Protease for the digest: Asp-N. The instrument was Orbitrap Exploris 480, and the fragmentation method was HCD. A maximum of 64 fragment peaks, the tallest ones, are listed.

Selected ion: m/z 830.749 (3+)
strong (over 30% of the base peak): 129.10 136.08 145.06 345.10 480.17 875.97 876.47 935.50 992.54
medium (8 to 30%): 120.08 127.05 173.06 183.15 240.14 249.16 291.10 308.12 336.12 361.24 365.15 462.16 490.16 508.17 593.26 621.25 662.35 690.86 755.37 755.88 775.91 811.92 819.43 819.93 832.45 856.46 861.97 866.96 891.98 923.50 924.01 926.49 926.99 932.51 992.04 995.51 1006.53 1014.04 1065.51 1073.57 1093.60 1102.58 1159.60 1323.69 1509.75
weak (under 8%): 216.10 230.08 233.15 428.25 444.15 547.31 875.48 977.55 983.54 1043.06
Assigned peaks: y2+ +LT (233.15); y3+ +K (361.24); y5+ +GE (547.31); y8+ +TNL (875.48); y9+ +M (1006.53); y15++ (856.46); y16++ +A (891.98); y17++ +S (935.50); y18++ +I (992.04); y19++ +Y (1073.57); y21++ +N[+0.9840]G (1159.60); b2+ +DG (173.06); b4+ +N[+0.9840]G (345.10); b5+ +Y (508.17); b6+ +I (621.25); b20++ (1065.51); y17-H2O++ (926.49); y18-NH3++ (983.54); b5-H2O+ (490.16); a2+ (145.06); a5+ (480.17); a6+ (593.26); int. GN[+0.9840]G (230.08); int. N[+0.9840]GY (336.12); int. LGEK (428.25); Imm-Y (136.08); y17-H2O++ 13C (926.99); y18++ 13C (992.54)
Possible peptides: {"DGN[+0.9840]GYISAAELRHVMTNLGEKLT": "very likely"}
Modifications: deamidation on N3
Chemical formula: C106H172N30O37S
Explained intensity: 47%
Bonds covered: 11 of 22
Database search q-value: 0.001
Observed mass: 2489.225 Da
Stretches of unproven order: D1-G2, N3-G4, A9-V14, T16-L18, G19-E20, L22-T23